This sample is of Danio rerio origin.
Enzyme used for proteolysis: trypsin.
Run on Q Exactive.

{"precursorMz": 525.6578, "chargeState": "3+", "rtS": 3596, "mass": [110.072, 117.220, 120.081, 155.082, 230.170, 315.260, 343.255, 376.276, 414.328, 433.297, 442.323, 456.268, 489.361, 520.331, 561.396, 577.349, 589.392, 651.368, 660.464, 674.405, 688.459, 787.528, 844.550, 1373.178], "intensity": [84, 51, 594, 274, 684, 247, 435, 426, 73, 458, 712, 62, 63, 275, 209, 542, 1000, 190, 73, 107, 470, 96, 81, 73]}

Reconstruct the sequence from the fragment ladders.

Precursor m/z 525.6578, charge 3+, neutral mass 1573.952 Da.

Beginning at water plus a proton (19.018), read the y ions from the C-terminus:
y1 376.276: +357.258 = K(+229.16)
y2 433.297: +57.021 = G
y3 520.331: +87.034 = S
y4 577.349: +57.018 = G
y5 674.405: +97.056 = P
The whole peptide (MH+) lies 900.55 above the last y ion, matching an open gap

b-ion ladder, read starting at the N-terminus, from a single proton (1.007):
b1 343.255: +342.248 = L/I with the terminal +229.16
b2 442.323: +99.068 = V
b3 589.392: +147.069 = F
b4 688.459: +99.067 = V
b5 787.528: +99.069 = V
b6 844.550: +57.022 = G

Across the two ladders, b 844.550 to the complement of y 674.405: 57.01 = G

Answer: the peptide is [TMT6plex]-IVFVVGGPGSGK[TMT6plex], with calculated mass 1573.960 Da. Caveat: nothing in these steps tells L from I.

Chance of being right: 99%
Fragment annotation:
376.276 → y1
433.297 → y2
520.331 → y3
577.349 → y4
674.405 → y5
343.255 → b1
442.323 → b2
589.392 → b3
688.459 → b4
787.528 → b5
844.550 → b6
315.260 → a1
414.328 → a2
561.396 → a3
660.464 → a4
155.082 → internal-GP
120.081 → Imm-F
230.170 → cleaved tag